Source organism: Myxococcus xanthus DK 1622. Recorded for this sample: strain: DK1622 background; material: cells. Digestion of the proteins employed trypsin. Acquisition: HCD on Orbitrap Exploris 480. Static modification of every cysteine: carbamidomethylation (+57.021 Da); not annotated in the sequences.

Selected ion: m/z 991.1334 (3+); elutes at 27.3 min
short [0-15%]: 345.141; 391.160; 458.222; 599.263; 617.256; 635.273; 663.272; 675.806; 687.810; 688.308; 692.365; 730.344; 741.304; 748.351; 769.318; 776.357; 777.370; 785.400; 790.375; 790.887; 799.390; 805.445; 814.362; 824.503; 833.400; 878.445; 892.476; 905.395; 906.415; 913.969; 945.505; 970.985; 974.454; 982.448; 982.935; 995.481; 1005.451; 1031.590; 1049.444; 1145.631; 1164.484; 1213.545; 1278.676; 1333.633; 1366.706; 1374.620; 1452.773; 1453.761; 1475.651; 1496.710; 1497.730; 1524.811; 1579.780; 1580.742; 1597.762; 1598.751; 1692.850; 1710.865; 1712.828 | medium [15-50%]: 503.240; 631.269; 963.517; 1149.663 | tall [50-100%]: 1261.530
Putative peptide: SKIYAELSAPESGYTIPDGSELCPACR
Confidence: 0.99
Also possible: nothing close
Molecular formula: C127H199N33O45S2
Calculated mass: 2970.3739 Da
Mass error: +1.5 ppm
Intensity explained: 65%
Cleavages seen: 13 of 26
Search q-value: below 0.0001
Protein match: PrkA protein (prkA, Q1D060)
Position in protein: 187-213
Species: Myxococcus xanthus
Observed mass: 2970.378 Da
Residues the ladder does not order: S1-E6, P10-Y14, G19-S20, P24-R27
Marked peaks: y4 at 503.24; y5 +C at 663.27; y6 +L at 776.36; y7 +E at 905.40; y9 +GS at 1049.44; y10 +D at 1164.48; y11 +P at 1261.53; y11++ at 631.27; y12 +I at 1374.62; y12++ at 687.81; y13 +T at 1475.65; b6 at 692.37; b7 +L at 805.45; b8 +S at 892.48; b9 +A at 963.52; b14 at 1496.71; b15 +T at 1597.76; b15++ at 799.39; b16 +I at 1710.87; b9-H2O at 945.51; b15-H2O at 1579.78; b15-NH3 at 1580.74; b15-H2O++ at 790.38; b15-NH3++ at 790.89; b16-H2O at 1692.85; int(PDGSEL) at 599.26; y12++ isotope at 688.31